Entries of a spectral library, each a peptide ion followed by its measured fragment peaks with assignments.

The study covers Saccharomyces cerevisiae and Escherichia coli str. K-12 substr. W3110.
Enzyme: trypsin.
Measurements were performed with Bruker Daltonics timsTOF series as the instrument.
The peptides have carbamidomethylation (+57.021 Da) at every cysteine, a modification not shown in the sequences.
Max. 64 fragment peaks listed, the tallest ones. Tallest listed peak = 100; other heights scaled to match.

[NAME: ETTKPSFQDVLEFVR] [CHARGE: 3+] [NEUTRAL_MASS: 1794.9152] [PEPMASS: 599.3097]
ProductMz | Relative intensity | Annotation
230.141 | 6 | 
239.177 | 7 | 
286.150 | 7 | 
289.666 | 5 | 
304.164 | 6 | 
352.208 | 5 | 
406.204 | 8 | 
421.256 | 16 | y3
421.269 | 7 | 
425.251 | 5 | 
430.137 | 6 | 
439.701 | 7 | 
442.225 | 10 | b4-H2O
452.235 | 5 | 
457.225 | 7 | internal DVLE
460.219 | 7 | internal PSFQ
460.253 | 5 | internal KPSF
461.217 | 10 | 
494.266 | 5 | y8-H2O++
499.734 | 9 | 
506.309 | 5 | 
508.736 | 13 | b9-H2O++
519.225 | 6 | 
532.289 | 9 | y4-H2O
539.289 | 6 | b5-H2O
545.261 | 8 | 
550.298 | 78 | y4
552.599 | 6 | 
558.222 | 9 | 
559.642 | 5 | 
563.201 | 5 | 
564.221 | 5 | 
567.285 | 6 | b10++
568.731 | 6 | 
571.311 | 5 | 
575.250 | 29 | 
608.303 | 20 | 
626.314 | 12 | b6-H2O
633.160 | 5 | 
644.328 | 6 | b6
646.321 | 11 | 
663.380 | 100 | y5
669.347 | 6 | 
669.845 | 9 | 
679.369 | 7 | 
686.314 | 5 | 
709.691 | 5 | 
719.352 | 5 | 
755.351 | 9 | 
762.444 | 16 | y6
764.457 | 6 | 
764.494 | 5 | 
773.378 | 22 | b7-H2O
787.390 | 8 | 
791.305 | 5 | 
792.393 | 6 | 
877.474 | 38 | y7
941.488 | 5 | 
965.410 | 8 | 
988.504 | 14 | y8-NH3
1016.459 | 34 | b9-H2O
1034.469 | 15 | b9
1187.583 | 5 | 
1336.701 | 7 | y11
END
Assignment confidence: 0.99

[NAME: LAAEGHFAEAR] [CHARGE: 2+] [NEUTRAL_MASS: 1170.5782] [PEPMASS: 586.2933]
ProductMz | Relative intensity | Annotation
185.070 | 7 | 
241.086 | 4 | 
244.127 | 4 | 
246.153 | 7 | y2
249.174 | 4 | 
256.165 | 5 | b3
257.137 | 4 | 
301.164 | 4 | 
306.119 | 6 | 
342.151 | 6 | 
366.178 | 5 | 
367.168 | 13 | 
376.674 | 7 | 
377.153 | 4 | 
390.721 | 5 | 
395.167 | 3 | internal AEGH
412.259 | 4 | 
435.210 | 5 | 
438.213 | 13 | 
440.702 | 4 | 
442.232 | 5 | b5
446.234 | 40 | y4
464.215 | 6 | 
466.202 | 4 | 
471.293 | 4 | 
472.225 | 4 | 
473.211 | 4 | 
485.208 | 9 | 
493.209 | 5 | 
508.229 | 5 | 
509.266 | 3 | 
521.271 | 8 | 
529.754 | 22 | y10++
530.249 | 19 | 
542.234 | 5 | 
551.291 | 12 | a6
557.295 | 5 | 
557.314 | 5 | 
576.263 | 4 | 
579.292 | 7 | b6
593.305 | 90 | y5
595.396 | 4 | 
613.264 | 9 | 
653.269 | 4 | 
692.316 | 4 | 
715.311 | 5 | 
730.360 | 66 | y6
742.308 | 8 | 
771.408 | 5 | 
785.353 | 4 | 
787.381 | 100 | y7
787.420 | 7 | 
884.403 | 6 | 
898.410 | 37 | y8-H2O
916.425 | 88 | y8
926.411 | 5 | 
951.456 | 4 | 
987.461 | 98 | y9
988.478 | 10 | 
990.469 | 4 | 
1058.499 | 17 | y10
1059.506 | 20 | y10 isotope
1067.475 | 7 | 
1171.582 | 41 | prec
END
Assignment confidence: 0.99